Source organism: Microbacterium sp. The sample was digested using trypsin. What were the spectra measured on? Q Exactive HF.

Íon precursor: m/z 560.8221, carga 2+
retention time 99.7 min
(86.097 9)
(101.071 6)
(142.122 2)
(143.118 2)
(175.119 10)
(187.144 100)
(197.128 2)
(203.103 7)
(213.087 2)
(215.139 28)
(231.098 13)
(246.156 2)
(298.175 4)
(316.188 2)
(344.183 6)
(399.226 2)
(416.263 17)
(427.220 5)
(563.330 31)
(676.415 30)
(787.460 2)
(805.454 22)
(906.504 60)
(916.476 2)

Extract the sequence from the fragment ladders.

A precursor at m/z 560.8221 with charge 2+ means a neutral mass of 1119.630 Da.

The y ions, taken from the C-terminus, build up from water plus a proton (19.018):
y1 175.119: +156.101 = R
y2 246.156: +71.037 = A
y4 416.263: +170.107 = maybe A + V, or G + L/I; order not shown
y5 563.330: +147.067 = F
y6 676.415: +113.085 = L/I
y7 805.454: +129.039 = E
y8 906.504: +101.050 = T
Between the last y ion and the whole peptide (MH+): 214.13 = maybe L/I + T; order not shown

b ions: N-terminus first, starting mass one proton (1.007):
b2 215.139: +214.132 = maybe L/I + T; order not shown
b3 316.188: +101.049 = T

Partial sequence: {214.132}TELF{170.107}AR. Leu and Ile weigh the same, so both are written L.

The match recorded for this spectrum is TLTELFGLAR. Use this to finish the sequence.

214.132 Da is TL, whose residues add up to 214.132.
170.107 Da is GL, whose residues add up to 170.106.
The peptide's calculated mass is 1119.629 Da.

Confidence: 99%
Peak assignments: {"Imm-L/I": 86.097, "y1": 175.119, "a2": 187.144, "b2-H2O": 197.128, "internal TE-CO": 203.103, "internal TE-H2O": 213.087, "b2": 215.139, "internal TE": 231.098, "y2": 246.156, "b3-H2O": 298.175, "b3": 316.188, "internal LTE": 344.183, "y4": 416.263, "b4-H2O": 427.220, "y5": 563.330, "y6": 676.415, "y7": 805.454, "y8": 906.504}